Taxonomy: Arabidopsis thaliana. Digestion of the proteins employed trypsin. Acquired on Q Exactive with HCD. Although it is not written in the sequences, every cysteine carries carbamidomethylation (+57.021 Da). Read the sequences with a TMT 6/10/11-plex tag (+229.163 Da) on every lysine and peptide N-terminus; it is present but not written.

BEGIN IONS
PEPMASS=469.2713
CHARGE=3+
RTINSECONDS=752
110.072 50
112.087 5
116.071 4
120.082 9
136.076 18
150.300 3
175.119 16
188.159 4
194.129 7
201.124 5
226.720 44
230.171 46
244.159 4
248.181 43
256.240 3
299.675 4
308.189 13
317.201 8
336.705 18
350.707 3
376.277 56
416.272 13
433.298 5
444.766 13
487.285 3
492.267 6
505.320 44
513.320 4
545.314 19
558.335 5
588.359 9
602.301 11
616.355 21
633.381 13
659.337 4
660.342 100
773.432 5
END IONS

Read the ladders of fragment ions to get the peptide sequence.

Converting the precursor at m/z 469.2713 (3+) to neutral mass gives 1404.792 Da.

y ladder, starting at 19.018 for water plus a proton, read from the C-terminus:
y1 376.277: +357.259 = K(+229.16)
y2 505.320: +129.043 = E
y3 633.381: +128.061 = Q
MH+ exceeds the last y ion by 772.42, corresponding to residues not identified by this step

b series, read from the N-terminus, beginning at a proton (1.007):
b1 317.201: +316.194 = S with the terminal +229.16
b2 416.272: +99.071 = V
b3 545.314: +129.042 = E
b4 660.342: +115.028 = D
b5 773.432: +113.090 = L/I
Final b -> MH+ less water: 614.36 = residues not identified by this step

Matched to SVEDIQEK, 1404.787 Da calc. These steps cannot tell L from I.

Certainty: fairly high, 90%
Ion assignments:
376.28 y1
505.32 y2
633.38 y3
317.20 b1
416.27 b2
545.31 b3
660.34 b4
773.43 b5
244.16 y2-H2O++
616.36 y3-NH3
308.19 y3-H2O++
230.17 whole tag